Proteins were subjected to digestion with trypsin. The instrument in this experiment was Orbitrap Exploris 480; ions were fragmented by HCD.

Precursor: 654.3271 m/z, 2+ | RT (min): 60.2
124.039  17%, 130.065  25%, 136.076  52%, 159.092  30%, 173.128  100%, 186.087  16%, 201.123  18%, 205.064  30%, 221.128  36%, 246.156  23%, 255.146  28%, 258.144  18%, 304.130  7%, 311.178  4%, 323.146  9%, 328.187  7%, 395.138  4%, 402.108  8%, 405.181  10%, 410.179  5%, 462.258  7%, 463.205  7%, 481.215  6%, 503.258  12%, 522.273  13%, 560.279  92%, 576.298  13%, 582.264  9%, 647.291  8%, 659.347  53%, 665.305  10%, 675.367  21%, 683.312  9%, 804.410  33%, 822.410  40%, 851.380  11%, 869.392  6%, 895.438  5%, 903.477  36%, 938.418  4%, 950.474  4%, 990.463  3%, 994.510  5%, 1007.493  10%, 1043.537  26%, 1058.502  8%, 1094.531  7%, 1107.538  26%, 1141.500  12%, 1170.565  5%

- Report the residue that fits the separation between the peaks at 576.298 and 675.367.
  The residue matching the gap of 99.069 is valine (V), residue mass 99.068.

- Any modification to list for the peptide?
  Yes. Modification list: oxidation on M4.

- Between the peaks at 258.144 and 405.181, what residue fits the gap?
  Subtraction gives 147.037, which matches the residue mass of methionine (M) with oxidation (147.035).

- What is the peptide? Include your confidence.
  SIGM[+15.9949]VEVNTVDK
Match probability: 99%

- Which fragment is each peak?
  173.128 (a2); 201.123 (b2); 258.144 (b3); 304.130 (internal-GM[+15.9949]V); 328.187 (internal-VEV); 405.181 (b4); 462.258 (y4); 576.298 (y5); 675.367 (y6); 804.410 (y7); 903.477 (y8); 1043.537 (y10-CH4SO); 1107.538 (y10)

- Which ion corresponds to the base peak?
  The ion observed at m/z 173.128 is a2. It represents the first 2 residues (SI), charge 1+, minus CO.

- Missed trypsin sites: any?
  There are none.